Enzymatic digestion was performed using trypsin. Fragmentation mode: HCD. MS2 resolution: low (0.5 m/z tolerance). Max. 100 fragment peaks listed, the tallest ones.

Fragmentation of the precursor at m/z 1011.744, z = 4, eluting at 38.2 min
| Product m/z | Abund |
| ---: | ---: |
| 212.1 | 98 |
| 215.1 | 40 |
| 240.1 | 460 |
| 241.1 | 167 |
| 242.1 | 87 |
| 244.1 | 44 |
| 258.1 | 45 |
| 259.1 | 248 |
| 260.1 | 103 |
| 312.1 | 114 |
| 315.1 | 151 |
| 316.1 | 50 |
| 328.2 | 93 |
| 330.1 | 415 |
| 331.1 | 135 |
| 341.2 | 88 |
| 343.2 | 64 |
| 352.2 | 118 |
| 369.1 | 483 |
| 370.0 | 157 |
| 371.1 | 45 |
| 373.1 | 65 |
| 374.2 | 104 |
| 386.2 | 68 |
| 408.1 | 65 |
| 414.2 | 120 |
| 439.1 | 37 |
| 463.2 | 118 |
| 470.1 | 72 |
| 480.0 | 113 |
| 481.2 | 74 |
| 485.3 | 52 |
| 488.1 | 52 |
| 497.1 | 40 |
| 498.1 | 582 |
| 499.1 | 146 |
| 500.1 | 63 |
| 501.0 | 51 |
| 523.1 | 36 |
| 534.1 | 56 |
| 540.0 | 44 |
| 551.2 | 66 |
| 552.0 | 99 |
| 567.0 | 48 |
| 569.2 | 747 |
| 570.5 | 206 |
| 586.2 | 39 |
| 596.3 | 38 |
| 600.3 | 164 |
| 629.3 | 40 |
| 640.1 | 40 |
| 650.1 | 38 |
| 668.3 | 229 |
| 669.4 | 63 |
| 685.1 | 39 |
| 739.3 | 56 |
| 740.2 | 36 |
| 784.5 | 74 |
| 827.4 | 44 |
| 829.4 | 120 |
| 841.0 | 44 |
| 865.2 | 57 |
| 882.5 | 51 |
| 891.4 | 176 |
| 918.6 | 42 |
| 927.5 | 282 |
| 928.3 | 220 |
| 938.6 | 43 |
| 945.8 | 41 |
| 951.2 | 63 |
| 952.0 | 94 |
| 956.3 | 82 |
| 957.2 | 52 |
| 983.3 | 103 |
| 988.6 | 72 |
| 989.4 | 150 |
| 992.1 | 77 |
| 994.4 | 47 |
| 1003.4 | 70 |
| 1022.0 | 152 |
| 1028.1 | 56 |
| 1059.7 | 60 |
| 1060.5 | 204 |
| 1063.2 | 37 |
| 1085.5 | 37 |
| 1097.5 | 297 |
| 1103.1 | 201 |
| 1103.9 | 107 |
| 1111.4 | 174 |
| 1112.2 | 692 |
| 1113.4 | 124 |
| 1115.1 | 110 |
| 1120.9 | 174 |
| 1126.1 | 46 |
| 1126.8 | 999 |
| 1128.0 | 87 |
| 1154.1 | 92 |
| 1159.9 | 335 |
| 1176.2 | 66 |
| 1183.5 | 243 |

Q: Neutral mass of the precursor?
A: First m/z − 1.00728, then × 4: 4042.947 Da.

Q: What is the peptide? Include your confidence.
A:
1. (pyro)-QQEEAVAQDVLQEDQKPAAEPVSQQTQEAREPENIK (secure, 99%)

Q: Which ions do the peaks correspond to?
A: 212.1: a2, 240.1: b2, 352.2: b3-NH3, 369.1: b3, 370.0: b3 isotope, 374.2: y3, 485.3: y4-H2O, 498.1: b4, 499.1: b4 isotope, 551.2: b5-H2O, 569.2: b5, 600.3: y5, 668.3: b6, 669.4: b6 isotope, 739.3: b7, 829.4: y14(2+), 927.5: y16(2+), 938.6: y8-H2O, 1085.5: y9

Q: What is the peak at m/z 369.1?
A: That's b3 at m/z 369.1, in other words the first 3 residues (QQE), charge 1+.

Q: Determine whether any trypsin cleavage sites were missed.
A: The count is 1, after R30.

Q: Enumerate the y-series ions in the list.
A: y3, y5, y9, y14 and y16.